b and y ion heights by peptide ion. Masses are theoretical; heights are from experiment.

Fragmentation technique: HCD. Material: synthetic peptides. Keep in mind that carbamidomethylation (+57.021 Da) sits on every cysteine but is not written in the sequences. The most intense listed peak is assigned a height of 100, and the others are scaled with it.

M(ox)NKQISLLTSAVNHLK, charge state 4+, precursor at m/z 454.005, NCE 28
147.113 (60) "y1"
259.623 (9) "b4++"
260.197 (24) "y2"
262.086 (7) "b2"
328.194 (7) "y9+++"
359.681 (27) "b6++"
384.722 (53) "y7++"
390.181 (20) "b3"
397.256 (16) "y3"
416.223 (9) "b7++"
435.246 (100) "y8++"
491.788 (60) "y9++"
511.299 (44) "y4"
518.239 (64) "b4"
548.330 (29) "y10++"
591.846 (27) "y11++"
610.367 (47) "y5"
631.323 (20) "b5"
681.404 (47) "y6"
718.355 (22) "b6"
768.436 (71) "y7"
831.439 (20) "b7"
869.484 (69) "y8"
982.568 (11) "y9"

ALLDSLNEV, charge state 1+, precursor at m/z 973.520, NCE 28
185.128 (38) "b2"
247.129 (6) "y2"
298.213 (25) "b3"
361.172 (25) "y3"
413.239 (40) "b4"
474.256 (11) "y4"
500.271 (100) "b5"
561.288 (11) "y5"
613.356 (40) "b6"
676.315 (6) "y6"
727.398 (31) "b7"
789.399 (12) "y7"
856.441 (78) "b8"

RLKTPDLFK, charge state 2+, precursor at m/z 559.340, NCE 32
147.113 (60) "y1"
270.192 (4) "b2"
294.181 (54) "y2"
356.211 (17) "b6++"
398.287 (6) "b3"
407.265 (31) "y3"
412.753 (27) "b7++"
486.287 (18) "b8++"
499.335 (10) "b4"
619.345 (10) "y5"
711.415 (100) "b6"
720.393 (4) "y6"
824.499 (44) "b7"
848.488 (2) "y7"
961.572 (5) "y8"
971.567 (43) "b8"

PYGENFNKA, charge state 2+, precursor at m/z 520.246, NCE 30
218.150 (40) "y2"
240.134 (4) "y4++"
261.123 (54) "b2"
318.145 (17) "b3"
332.193 (16) "y3"
447.187 (16) "b4"
471.719 (4) "y8++"
479.261 (15) "y4"
561.230 (19) "b5"
708.299 (16) "b6"
779.368 (100) "y7"
822.342 (11) "b7"
942.432 (76) "y8"

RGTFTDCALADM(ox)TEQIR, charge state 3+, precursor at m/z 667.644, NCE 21
175.119 (26) "y1"
288.203 (18) "y2"
323.680 (2) "y5++"
397.197 (9) "y6++"
416.262 (16) "y3"
419.679 (8) "b7++"
454.711 (21) "y7++"
455.198 (48) "b8++"
462.246 (2) "b4"
490.229 (34) "y8++"
511.740 (68) "b9++"
545.304 (21) "y4"
546.771 (29) "y9++"
547.258 (48) "b10++"
563.294 (3) "b5"
582.290 (4) "y10++"
604.772 (20) "b11++"
646.352 (35) "y5"
662.305 (36) "y11++"
678.290 (21) "b12++"
719.819 (6) "y12++"
728.813 (12) "b13++"
793.387 (19) "y6"
838.351 (10) "b7"
857.364 (18) "b15++"
908.414 (69) "y7"
909.388 (100) "b8"
913.906 (20) "b16++"
979.451 (67) "y8"
1022.472 (30) "b9"
1092.535 (13) "y9"
1093.510 (21) "b10"
1163.573 (3) "y10"
1208.536 (5) "b11"
1355.572 (1) "b12"

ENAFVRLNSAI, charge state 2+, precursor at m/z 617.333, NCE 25
132.102 (94) "y1"
203.139 (57) "y2"
244.093 (69) "b2"
290.171 (21) "y3"
315.130 (60) "b3"
462.198 (12) "b4"
472.751 (11) "b8++"
516.267 (37) "b9++"
517.298 (8) "y5"
551.786 (29) "b10++"
673.399 (73) "y6"
772.468 (88) "y7"
830.452 (21) "b7"
919.536 (100) "y8"
944.495 (35) "b8"
990.573 (90) "y9"
1031.527 (40) "b9"
1102.564 (52) "b10"

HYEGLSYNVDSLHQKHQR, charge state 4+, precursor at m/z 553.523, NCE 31
175.119 (18) "y1"
301.130 (22) "b2"
303.178 (11) "y2"
344.158 (10) "b6++"
345.193 (2) "y8+++"
417.228 (23) "y6++"
425.690 (2) "b7++"
430.172 (3) "b3"
440.236 (23) "y3"
473.770 (8) "y7++"
482.712 (2) "b8++"
487.194 (30) "b4"
508.927 (2) "y12+++"
517.286 (44) "y8++"
532.246 (3) "b9++"
568.331 (16) "y4"
574.800 (100) "y9++"
600.278 (42) "b5"
624.334 (63) "y10++"
681.355 (83) "y11++"
687.310 (62) "b6"
696.390 (23) "y5"
762.887 (16) "y12++"
806.403 (13) "y13++"
822.376 (2) "b14++"
833.449 (13) "y6"
850.373 (19) "b7"
964.416 (19) "b8"
1033.565 (3) "y8"
1148.592 (2) "y9"

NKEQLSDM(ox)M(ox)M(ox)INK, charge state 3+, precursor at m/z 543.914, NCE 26
147.113 (77) "y1"
243.145 (24) "b2"
250.627 (12) "b4++"
261.156 (84) "y2"
307.169 (10) "b5++"
334.659 (18) "y5++"
350.685 (19) "b6++"
372.188 (33) "b3"
374.240 (29) "y3"
408.177 (65) "y6++"
465.690 (48) "y7++"
481.716 (16) "b8++"
500.246 (100) "b4"
509.206 (37) "y8++"
521.275 (42) "y4"
555.234 (15) "b9++"
565.748 (28) "y9++"
613.330 (91) "b5"
628.751 (46) "b10++"
668.311 (64) "y5"
700.362 (37) "b6"
815.389 (63) "b7"
930.373 (48) "y7"
962.425 (12) "b8"
1017.405 (40) "y8"

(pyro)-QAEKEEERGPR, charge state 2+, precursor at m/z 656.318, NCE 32
175.119 (37) "y1"
183.076 (2) "b2"
272.172 (12) "y2"
307.672 (8) "y5++"
312.119 (3) "b3"
329.193 (39) "y3"
372.193 (16) "y6++"
436.715 (11) "y7++"
440.214 (6) "b4"
485.294 (44) "y4"
500.762 (100) "y8++"
565.283 (10) "y9++"
569.257 (29) "b5"
614.337 (35) "y5"
698.299 (25) "b6"
743.379 (18) "y6"
827.342 (16) "b7"
872.422 (5) "y7"
983.443 (17) "b8"
1040.464 (6) "b9"

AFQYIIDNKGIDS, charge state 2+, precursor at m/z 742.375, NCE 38
106.050 (7) "y1"
219.113 (69) "b2"
221.077 (20) "y2"
347.171 (100) "b3"
510.235 (25) "b4"
519.277 (27) "y5"
633.320 (19) "y6"
748.347 (15) "y7"
861.431 (15) "y8"
974.515 (5) "y9"
1137.579 (3) "y10"
1150.589 (3) "b10"

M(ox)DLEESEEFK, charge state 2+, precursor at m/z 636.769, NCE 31
147.113 (22) "y1"
263.070 (85) "b2"
294.181 (48) "y2"
376.154 (59) "b3"
423.224 (17) "y3"
505.196 (9) "b4"
552.266 (9) "y4"
634.239 (3) "b5"
639.298 (53) "y5"
721.271 (2) "b6"
768.341 (62) "y6"
897.384 (100) "y7"
979.356 (1) "b8"
1010.468 (52) "y8"
1125.495 (24) "y9"

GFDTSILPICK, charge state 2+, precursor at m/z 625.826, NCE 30
147.113 (5) "y1"
205.097 (23) "b2"
307.143 (31) "y2"
320.124 (17) "b3"
420.228 (3) "y3"
421.172 (8) "b4"
508.204 (3) "b5"
517.280 (100) "y4"
621.288 (3) "b6"
630.364 (43) "y5"
743.448 (18) "y6"
830.480 (29) "y7"
931.528 (18) "y8"
1046.555 (21) "y9"

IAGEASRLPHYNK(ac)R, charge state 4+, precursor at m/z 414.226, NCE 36
175.119 (29) "y1"
185.128 (8) "b2"
345.224 (9) "y2"
380.198 (14) "y5++"
428.570 (8) "y10+++"
428.725 (16) "y6++"
459.267 (36) "y3"
485.267 (3) "y7++"
490.592 (10) "y12+++"
563.317 (9) "y8++"
598.315 (10) "b11++"
606.833 (37) "y9++"
622.331 (92) "y4"
642.352 (100) "y10++"
685.363 (18) "b7"
706.873 (22) "y11++"
735.384 (88) "y12++"
759.390 (23) "y5"
856.442 (49) "y6"
969.526 (15) "y7"